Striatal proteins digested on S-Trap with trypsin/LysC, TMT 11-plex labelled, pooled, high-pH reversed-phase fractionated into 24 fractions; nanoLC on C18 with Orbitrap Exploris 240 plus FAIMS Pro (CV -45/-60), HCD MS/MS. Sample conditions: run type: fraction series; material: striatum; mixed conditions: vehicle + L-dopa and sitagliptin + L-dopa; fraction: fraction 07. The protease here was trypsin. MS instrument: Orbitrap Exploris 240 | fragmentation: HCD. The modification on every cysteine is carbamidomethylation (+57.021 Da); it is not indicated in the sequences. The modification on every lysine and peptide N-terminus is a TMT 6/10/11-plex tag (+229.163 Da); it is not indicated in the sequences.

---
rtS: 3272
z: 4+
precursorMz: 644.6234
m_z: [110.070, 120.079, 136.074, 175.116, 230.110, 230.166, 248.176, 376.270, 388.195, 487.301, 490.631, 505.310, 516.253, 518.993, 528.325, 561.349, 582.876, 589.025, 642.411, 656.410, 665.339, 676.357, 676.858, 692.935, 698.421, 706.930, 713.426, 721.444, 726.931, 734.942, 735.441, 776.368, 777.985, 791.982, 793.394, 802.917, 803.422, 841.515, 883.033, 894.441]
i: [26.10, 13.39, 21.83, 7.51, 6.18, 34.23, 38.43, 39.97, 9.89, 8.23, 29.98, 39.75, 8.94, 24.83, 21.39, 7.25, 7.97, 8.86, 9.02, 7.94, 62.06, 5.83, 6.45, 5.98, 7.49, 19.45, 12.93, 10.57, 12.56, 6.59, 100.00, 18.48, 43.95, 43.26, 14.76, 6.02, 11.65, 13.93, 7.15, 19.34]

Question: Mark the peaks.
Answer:
376.27,y1 +K
505.31,y2 +Q(deam)
665.34,y3 +C
793.39,y4 +Q
894.44,y5 +T
582.88,b6²⁺
656.41,b7²⁺ +F
706.93,b8²⁺ +T
735.44,b9²⁺ +G
490.63,b9³⁺
791.98,b10²⁺ +L
528.33,b10³⁺
841.52,b11²⁺ +V
561.35,b11³⁺
487.30,y2-H2O
776.37,y4-NH3
802.92,y12-NH3²⁺
698.42,b8-NH3²⁺
726.93,b9-NH3²⁺
883.03,b12-H2O²⁺
230.11,TQ internal
120.08,imm F
230.17,intact tag
803.42,y12-NH3²⁺ isotope

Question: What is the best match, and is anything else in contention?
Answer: RPNKPLFTGLVTQCQ(deam)K
Match confidence: 99%

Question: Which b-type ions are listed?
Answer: b6, b7, b8, b9, b10 and b11.

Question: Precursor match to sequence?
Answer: The deviation from the calculated m/z of 644.6304 is -10.8 ppm.